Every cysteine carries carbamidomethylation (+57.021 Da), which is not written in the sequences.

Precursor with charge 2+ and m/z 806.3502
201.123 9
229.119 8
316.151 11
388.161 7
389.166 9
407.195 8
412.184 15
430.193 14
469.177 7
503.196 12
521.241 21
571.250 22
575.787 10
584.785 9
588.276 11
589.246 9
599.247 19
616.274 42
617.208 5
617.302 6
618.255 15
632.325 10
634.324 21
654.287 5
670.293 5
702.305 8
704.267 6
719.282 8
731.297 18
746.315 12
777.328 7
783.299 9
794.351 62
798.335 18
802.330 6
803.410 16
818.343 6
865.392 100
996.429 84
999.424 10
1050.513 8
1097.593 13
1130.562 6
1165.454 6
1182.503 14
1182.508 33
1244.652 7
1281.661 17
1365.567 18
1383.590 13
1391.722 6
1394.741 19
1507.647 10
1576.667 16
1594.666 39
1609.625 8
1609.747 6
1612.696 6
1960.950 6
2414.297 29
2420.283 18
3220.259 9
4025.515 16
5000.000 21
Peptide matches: {"DISNWMACLNEMK": "99%"}
Mods: only the fixed ones | Molecular formula: C67H106N18O22S3 | Calculated monoisotopic mass: 1610.6891 Da | Precursor mass error: -2.0 ppm | Backbone bonds with an ion: 9 of 12 | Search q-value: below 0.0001 | Observed mass: 1610.686 Da | Residues whose order the peaks leave open: D1-I2, E11-K13
Explained peaks: 201.123: a2, 229.119: b2, 316.151: b3, 388.161: internal-SNW, 389.166: y6-NH3 2+, 407.195: y3, 412.184: b4-H2O, 430.193: b4, 521.241: y4, 588.276: a5, 599.247: b5-NH3, 616.274: b5, 617.302: y5-NH3, 634.324: y5, 777.328: y6-NH3, 794.351: y6, 818.343: b7, 865.392: y7, 996.429: y8, 1182.508: y9, 1365.567: y11-H2O, 1383.590: y11

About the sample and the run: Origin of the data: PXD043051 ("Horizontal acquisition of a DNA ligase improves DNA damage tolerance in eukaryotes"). The biological source of the sample is Adineta vaga. The peptides come from proteins digested with trypsin. The experiment used timsTOF Pro as its mass spectrometer.